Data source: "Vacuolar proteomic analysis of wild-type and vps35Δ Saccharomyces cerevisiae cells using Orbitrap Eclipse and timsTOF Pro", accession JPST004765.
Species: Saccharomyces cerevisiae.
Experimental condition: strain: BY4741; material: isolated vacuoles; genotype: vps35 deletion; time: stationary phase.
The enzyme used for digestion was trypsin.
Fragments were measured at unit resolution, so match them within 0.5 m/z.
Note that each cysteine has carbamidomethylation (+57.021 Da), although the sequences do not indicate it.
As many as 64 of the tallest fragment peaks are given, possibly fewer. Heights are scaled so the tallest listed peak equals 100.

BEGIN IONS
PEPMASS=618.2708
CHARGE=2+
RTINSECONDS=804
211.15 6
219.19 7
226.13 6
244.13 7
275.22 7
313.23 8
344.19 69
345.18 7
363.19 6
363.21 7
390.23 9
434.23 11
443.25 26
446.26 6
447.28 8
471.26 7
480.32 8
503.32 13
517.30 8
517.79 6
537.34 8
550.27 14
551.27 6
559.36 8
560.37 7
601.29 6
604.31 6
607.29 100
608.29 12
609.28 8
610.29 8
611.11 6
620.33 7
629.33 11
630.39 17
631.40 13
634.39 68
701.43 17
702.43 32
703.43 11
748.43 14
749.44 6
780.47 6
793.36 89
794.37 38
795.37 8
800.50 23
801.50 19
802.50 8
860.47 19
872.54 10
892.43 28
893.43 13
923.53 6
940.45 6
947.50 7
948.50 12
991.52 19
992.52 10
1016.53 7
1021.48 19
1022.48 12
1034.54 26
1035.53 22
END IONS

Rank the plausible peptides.
DVEVWGCGGEK
Reliability: 0.99

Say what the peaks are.
y4 at 390.23 | y5 at 550.27 | y6 at 607.29 | y7 at 793.36 | y8 at 892.43 | y9 at 1021.48 | b3 at 344.19 | b4 at 443.25 | b5 at 629.33 | a5 at 601.29 | y5 13C at 551.27 | y6 13C at 608.29 | y7 13C at 794.37 | y8 13C at 893.43 | y9 13C at 1022.48

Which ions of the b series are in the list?
b3, b4 and b5.